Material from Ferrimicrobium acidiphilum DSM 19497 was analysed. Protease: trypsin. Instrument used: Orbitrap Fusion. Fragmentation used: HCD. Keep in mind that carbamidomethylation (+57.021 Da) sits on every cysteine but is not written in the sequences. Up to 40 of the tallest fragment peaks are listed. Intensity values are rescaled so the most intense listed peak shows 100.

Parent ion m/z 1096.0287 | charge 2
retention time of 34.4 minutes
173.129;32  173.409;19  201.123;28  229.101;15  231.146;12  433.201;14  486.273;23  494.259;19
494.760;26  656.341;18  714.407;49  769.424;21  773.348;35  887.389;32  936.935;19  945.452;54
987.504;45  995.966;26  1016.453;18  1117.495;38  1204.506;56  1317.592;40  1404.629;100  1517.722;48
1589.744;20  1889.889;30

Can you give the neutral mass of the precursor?
The neutral mass is 2190.043 Da, from (m/z − 1.00728) × 2.

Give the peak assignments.
433.201,y3 +EER
773.348,y6 +PQD
887.389,y7 +N
1117.495,y9 +TE
1204.506,y10 +S
1317.592,y11 +L
1404.629,y12 +S
1517.722,y13 +I
1889.889,y17
945.452,y17^2
995.966,y18^2 +T
201.123,b2 +TV
936.935,y17-17^2
656.341,b7-18
769.424,b8-18
173.129,a2
486.273,internal PGFAI

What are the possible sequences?
TVTPGFAISLSTENPQDEER
Est. probability: 0.99

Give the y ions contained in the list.
y3, y6, y7, y9, y10, y11, y12, y13, y17 and y18.

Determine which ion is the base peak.
m/z 1404.629, ion y12, the last 12 residues (SLSTENPQDEER), charge 1+.